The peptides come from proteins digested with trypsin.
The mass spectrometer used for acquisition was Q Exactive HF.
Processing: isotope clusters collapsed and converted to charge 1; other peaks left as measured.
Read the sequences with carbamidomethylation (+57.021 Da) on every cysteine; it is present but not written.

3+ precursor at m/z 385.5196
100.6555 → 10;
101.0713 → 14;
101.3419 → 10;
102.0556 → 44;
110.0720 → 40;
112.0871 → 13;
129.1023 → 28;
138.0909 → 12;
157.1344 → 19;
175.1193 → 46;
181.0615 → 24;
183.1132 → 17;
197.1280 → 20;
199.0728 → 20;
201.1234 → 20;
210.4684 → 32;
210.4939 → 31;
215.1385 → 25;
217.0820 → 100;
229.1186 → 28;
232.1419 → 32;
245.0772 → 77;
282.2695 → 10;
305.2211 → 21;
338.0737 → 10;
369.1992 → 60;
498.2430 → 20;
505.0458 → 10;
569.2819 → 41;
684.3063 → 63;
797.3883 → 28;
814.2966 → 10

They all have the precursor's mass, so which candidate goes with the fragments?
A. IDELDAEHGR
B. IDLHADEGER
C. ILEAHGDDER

A

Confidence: 99%
Marked peaks: 102.0556 [imm. E] | 110.0720 [imm. H] | 112.0871 [imm. R-NH3] | 175.1193 [y1] | 201.1234 [a2] | 217.0820 [int(DE-CO)] | 229.1186 [b2] | 232.1419 [y2] | 245.0772 [int(DE)] | 369.1992 [y3] | 498.2430 [y4] | 569.2819 [y5] | 684.3063 [y6] | 797.3883 [y7]